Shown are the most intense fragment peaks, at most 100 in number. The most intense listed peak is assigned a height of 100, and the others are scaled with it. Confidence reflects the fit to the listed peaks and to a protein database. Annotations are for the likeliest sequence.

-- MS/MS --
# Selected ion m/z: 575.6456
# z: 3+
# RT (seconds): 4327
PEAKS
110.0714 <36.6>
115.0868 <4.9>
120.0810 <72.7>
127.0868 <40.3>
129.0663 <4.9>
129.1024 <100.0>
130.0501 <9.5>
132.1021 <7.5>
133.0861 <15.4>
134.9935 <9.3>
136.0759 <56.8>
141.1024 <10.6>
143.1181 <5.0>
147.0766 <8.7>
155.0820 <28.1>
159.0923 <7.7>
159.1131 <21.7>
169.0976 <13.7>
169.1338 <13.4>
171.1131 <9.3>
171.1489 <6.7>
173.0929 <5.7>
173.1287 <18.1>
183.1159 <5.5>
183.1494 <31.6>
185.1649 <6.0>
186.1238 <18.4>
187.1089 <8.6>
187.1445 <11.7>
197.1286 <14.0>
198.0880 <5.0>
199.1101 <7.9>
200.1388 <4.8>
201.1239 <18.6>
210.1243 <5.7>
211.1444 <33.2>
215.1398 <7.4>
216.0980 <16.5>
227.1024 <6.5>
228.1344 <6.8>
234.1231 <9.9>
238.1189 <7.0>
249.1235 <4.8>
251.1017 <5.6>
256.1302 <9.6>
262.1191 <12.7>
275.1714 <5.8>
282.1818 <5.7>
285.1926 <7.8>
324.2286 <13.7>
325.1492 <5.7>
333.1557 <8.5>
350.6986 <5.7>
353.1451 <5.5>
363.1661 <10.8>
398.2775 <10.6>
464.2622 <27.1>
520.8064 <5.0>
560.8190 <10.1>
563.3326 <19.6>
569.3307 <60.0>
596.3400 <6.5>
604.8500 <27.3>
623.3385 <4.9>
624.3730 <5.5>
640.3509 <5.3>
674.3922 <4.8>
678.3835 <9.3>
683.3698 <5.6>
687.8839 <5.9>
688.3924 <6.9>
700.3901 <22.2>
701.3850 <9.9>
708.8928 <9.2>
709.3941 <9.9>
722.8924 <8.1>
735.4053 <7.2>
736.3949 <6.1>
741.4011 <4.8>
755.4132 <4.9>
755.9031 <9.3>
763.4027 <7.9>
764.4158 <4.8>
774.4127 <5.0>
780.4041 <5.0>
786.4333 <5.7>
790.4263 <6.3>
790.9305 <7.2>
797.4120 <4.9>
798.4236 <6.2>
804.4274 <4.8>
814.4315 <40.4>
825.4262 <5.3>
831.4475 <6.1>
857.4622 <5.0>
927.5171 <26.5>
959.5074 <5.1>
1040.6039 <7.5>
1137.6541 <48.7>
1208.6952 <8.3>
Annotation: imm. H at 110.07, imm. F at 120.08, a2 at 127.09, int AP-CO at 141.10, int VA-CO at 143.12, b2 at 155.08, int AP at 169.10, int VA at 171.11, int PI-CO at 183.15, int TN-H2O at 198.09, int PT at 199.11, int PI at 211.14, int TN at 216.10, a3 at 228.13, int NF-CO at 234.12, b3-H2O at 238.12, b3 at 256.13, int NF at 262.12, int API at 282.18, int PII at 324.23, int NFA at 333.16, y6(2+) at 350.70, b4-NH3 at 353.15, int TNF at 363.17, y4 at 464.26, y9(2+) at 520.81, y10-NH3(2+) at 560.82, y5 at 563.33, y10(2+) at 569.33, y11-NH3(2+) at 596.34, y11(2+) at 604.85, y12(2+) at 678.38, y6-NH3 at 683.37, y6 at 700.39, y13(2+) at 735.41, b14-NH3(2+) at 736.39, b8-H2O at 780.40, y7-NH3 at 797.41, b8 at 798.42, y7 at 814.43, y8 at 927.52, y9 at 1040.60, y10 at 1137.65, y11 at 1208.70
Suggested sequence: GPTNFAPIINHVARFA
Conf.: almost certain
Other possibilities: none close
Modified residues: none; Monoisotopic mass: 1723.9158 Da; Matched intensity: 56%; Bonds covered: 11 of 15; From protein: Copine-1 (CPNE1, Q99829); Observed mass: 1723.915 Da

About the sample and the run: The study covers Escherichia coli and Homo sapiens. Sample conditions: strain: A549; material: cells. Sample preparation did not include digestion with a protease. Which instrument and fragmentation? Orbitrap Exploris 480 and HCD.